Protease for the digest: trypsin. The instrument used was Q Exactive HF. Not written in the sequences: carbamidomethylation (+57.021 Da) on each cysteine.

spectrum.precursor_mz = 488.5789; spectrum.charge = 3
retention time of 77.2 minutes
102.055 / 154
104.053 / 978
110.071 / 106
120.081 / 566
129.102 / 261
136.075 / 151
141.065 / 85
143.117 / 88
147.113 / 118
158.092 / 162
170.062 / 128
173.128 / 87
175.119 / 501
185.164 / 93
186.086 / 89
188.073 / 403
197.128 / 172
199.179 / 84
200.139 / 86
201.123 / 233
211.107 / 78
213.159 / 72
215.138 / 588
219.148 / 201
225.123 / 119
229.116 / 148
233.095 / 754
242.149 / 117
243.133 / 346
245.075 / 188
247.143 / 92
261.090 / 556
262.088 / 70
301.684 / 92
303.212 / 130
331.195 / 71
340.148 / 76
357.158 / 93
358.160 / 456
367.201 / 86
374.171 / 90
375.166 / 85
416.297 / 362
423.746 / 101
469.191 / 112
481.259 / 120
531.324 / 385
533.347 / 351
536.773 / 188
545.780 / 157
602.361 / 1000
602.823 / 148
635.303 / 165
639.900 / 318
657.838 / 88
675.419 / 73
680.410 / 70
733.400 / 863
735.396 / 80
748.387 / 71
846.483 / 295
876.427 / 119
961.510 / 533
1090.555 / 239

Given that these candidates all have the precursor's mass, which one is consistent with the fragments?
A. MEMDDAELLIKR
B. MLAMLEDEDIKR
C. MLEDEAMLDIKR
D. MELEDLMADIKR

The answer is D. For the b and y ions, the match counts are 4 for A, 4 for B, 9 for C and 16 for D.

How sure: 99%
Peak identities: y5 (602.361), imm. M (104.053), y6 (733.400), a2 (233.095), internal EL-CO (215.138), b2 (261.090), y8 (961.510), y1 (175.119), internal LED (358.160), y4 (531.324), y3 (416.297), internal EL (243.133), y7 (846.483), y9 (1090.555), internal DL-CO (201.123), y9-H2O++ (536.773), internal ED (245.075), y1-NH3 (158.092), y9++ (545.780), imm. E (102.055), internal DL (229.116), y2 (303.212), y8++ (481.259), internal EL-H2O (225.123), y7++ (423.746), y5++ (301.684), b3 (374.171), y11-H2O++ (657.838), y6++ (367.201), y3-NH3++ (200.139), internal LED-H2O (340.148)